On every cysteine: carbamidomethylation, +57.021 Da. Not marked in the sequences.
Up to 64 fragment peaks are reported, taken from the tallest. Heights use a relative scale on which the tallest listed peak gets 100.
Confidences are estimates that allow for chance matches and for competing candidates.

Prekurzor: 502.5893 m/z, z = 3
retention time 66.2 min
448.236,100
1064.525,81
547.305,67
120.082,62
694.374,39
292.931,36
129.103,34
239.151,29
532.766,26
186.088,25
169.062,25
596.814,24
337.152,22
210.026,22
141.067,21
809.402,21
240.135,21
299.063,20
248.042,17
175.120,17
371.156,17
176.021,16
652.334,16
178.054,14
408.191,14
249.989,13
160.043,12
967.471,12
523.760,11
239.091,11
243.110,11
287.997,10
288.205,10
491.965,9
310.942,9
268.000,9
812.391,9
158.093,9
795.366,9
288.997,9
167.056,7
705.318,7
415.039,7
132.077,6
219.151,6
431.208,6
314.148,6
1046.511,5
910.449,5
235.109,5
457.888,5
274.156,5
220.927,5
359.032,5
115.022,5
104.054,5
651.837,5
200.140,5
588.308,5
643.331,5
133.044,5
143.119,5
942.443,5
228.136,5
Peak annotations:
y1	175.120
y2	288.205
y3	448.236
y4	547.305
y4(2+)	274.156
y5	694.374
y6	809.402
y7	910.449
y8	967.471
y9	1064.525
y9(2+)	532.766
y10(2+)	596.814
b2	186.088
b3	314.148
b8	812.391
y3-NH3	431.208
y9-H2O	1046.511
y9-H2O(2+)	523.760
y11-H2O(2+)	651.837
y11-NH3(2+)	652.334
b2-NH3	169.062
b8-NH3	795.366
b9-NH3	942.443
a2	158.093
internal-NQ	243.110
internal-PGTD	371.156
immonium F	120.082
immonium C(cam)	133.044
Peptide: ANQKPGTDFVCIR 99%
Calculated monoisotopic mass: 1504.7456 Da
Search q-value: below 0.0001

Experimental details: Enzyme: trypsin. Instrument: Q Exactive.